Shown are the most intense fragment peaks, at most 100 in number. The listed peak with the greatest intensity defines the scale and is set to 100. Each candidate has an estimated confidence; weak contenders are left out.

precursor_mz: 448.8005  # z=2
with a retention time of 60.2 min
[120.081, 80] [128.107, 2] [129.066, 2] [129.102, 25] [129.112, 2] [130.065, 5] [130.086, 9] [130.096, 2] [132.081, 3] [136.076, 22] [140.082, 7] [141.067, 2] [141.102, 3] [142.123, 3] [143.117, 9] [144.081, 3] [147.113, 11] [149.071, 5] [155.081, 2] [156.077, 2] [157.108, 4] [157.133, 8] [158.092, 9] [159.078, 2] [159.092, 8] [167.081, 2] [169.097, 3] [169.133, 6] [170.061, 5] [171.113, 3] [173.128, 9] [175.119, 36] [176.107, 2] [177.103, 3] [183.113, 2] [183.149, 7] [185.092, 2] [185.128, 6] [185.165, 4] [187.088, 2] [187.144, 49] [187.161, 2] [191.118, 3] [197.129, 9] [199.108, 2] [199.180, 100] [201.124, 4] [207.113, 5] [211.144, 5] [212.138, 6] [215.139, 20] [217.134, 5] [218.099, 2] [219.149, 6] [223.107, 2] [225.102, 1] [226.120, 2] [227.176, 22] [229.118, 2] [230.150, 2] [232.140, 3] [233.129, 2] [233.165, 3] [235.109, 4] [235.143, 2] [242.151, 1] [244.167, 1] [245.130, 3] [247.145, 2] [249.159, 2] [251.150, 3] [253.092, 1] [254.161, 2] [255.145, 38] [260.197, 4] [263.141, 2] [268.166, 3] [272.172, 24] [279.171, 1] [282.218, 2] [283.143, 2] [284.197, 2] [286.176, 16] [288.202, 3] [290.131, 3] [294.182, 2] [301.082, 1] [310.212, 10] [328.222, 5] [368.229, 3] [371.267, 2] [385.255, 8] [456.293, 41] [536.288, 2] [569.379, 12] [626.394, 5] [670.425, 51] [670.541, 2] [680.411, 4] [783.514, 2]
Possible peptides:
#1 LITIAIPR | 0.50
#2 LITLALPR | 0.50
Mass alone cannot separate the I and L versions.
Explained peaks, assuming the first: y1 (175.119) | y2 (272.172) | y3 (385.255) | y4 (456.293) | y5 (569.379) | y6 (670.425) | y7 (783.514) | b2 (227.176) | b3 (328.222) | y1-H2O (157.108) | y1-NH3 (158.092) | y2-H2O (254.161) | y2-NH3 (255.145) | y3-NH3 (368.229) | b3-H2O (310.212) | a2 (199.180) | internal-IA-CO (157.133) | internal-IP-CO (183.149) | internal-IA (185.128) | internal-IT-CO (187.144) | internal-IT-H2O (197.129) | internal-IP (211.144) | internal-IT (215.139) | internal-TIA-H2O (268.166) | internal-TIA (286.176) | Imm-R (129.112)

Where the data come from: Bead-beating in TEAB/NaDOC/B-PER, TCA precipitation, urea, DTT/IAA, trypsin digestion, HLB SPE; nanoLC C18 150-min gradient on Q Exactive Plus, DDA top10 HCD. Sample details: organism: wastewater treatment plant microbial community; extract: total protein, tryptic peptides. Proteins were subjected to digestion with trypsin. How were the spectra acquired? On Q Exactive Plus, using HCD.